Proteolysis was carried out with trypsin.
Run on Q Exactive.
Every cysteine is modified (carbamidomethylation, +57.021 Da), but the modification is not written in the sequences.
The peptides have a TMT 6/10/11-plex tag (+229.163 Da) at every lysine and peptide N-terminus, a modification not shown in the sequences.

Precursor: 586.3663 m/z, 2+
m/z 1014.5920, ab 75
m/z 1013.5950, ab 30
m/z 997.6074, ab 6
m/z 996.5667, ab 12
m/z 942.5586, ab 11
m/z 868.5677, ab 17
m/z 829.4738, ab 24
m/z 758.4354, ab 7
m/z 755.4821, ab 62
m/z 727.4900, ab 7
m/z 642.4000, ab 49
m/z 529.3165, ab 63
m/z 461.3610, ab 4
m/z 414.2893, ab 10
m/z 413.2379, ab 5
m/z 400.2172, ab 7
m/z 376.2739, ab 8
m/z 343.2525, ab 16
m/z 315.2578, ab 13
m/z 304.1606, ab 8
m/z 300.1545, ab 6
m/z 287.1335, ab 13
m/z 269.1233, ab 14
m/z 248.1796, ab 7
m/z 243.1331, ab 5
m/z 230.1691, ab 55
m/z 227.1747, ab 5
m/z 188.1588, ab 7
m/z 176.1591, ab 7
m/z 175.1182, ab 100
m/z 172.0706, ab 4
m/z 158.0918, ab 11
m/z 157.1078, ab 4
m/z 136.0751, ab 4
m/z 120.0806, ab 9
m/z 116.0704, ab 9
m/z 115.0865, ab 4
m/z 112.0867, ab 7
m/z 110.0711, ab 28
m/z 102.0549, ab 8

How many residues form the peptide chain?
A total of 8 residues.

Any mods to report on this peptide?
No.

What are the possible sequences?
LADLLIER
Probability: 99%

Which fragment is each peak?
175.1182: y1 +R, 304.1606: y2 +E, 758.4354: y6, 829.4738: y7 +A, 343.2525: b1 +L, 414.2893: b2 +A, 529.3165: b3 +D, 642.4000: b4 +L, 755.4821: b5 +L, 868.5677: b6 +I, 997.6074: b7 +E, 157.1078: y1-H2O, 158.0918: y1-NH3, 287.1335: y2-NH3, 400.2172: y3-NH3, 315.2578: a1, 727.4900: a5, 227.1747: internal LL, 243.1331: internal IE, 300.1545: internal ADL, 413.2379: internal ADLL, 102.0549: imm(E), 112.0867: imm(R-NH3), 230.1691: intact tag